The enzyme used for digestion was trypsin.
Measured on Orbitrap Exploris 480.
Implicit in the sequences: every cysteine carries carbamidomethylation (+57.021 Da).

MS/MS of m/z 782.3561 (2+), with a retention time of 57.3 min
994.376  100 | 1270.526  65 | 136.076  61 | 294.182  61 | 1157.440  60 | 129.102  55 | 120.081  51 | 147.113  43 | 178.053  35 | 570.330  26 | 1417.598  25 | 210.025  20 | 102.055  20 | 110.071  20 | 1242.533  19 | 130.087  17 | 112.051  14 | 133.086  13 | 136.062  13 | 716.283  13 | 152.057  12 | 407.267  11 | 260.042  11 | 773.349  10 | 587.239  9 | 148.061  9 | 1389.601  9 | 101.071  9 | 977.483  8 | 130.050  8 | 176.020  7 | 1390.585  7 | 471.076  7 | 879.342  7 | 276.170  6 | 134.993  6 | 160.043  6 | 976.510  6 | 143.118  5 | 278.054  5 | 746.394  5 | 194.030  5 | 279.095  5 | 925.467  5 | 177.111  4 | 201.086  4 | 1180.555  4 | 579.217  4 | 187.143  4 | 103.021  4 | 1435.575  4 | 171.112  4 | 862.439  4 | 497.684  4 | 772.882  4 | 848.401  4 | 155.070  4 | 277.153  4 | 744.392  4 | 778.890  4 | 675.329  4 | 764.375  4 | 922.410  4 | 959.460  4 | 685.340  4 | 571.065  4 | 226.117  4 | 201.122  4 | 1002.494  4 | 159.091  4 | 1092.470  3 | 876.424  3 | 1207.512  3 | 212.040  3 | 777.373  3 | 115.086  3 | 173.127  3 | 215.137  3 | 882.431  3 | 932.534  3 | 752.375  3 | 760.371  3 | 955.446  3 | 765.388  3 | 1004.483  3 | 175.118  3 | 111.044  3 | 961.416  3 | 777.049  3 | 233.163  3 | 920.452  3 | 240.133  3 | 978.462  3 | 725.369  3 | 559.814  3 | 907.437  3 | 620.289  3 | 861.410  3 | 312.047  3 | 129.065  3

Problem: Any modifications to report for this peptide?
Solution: Yes, specifically acetylation on the N-terminus.

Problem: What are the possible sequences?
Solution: [Acetyl]-GTRDDEYDYLFK (confidence 0.99)

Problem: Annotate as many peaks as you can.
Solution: 147.11 -> y1 +K, 294.18 -> y2 +F, 407.27 -> y3 +L, 570.33 -> y4 +Y, 1092.47 -> y8, 1207.51 -> y9 +D, 201.09 -> b2 +[Acetyl]-GT, 587.24 -> b5 +RDD, 716.28 -> b6 +E, 879.34 -> b7 +Y, 994.38 -> b8 +D, 497.68 -> b8^2, 1157.44 -> b9 +Y, 579.22 -> b9^2, 1270.53 -> b10 +L, 1417.60 -> b11 +F, 129.10 -> y1-H2O, 130.09 -> y1-NH3, 276.17 -> y2-H2O, 277.15 -> y2-NH3, 959.46 -> y7-H2O, 1242.53 -> a10, 1389.60 -> a11, 773.35 -> prec-H2O^2, 279.10 -> YD internal, 102.06 -> imm(E), 120.08 -> imm(F), 136.08 -> imm(Y)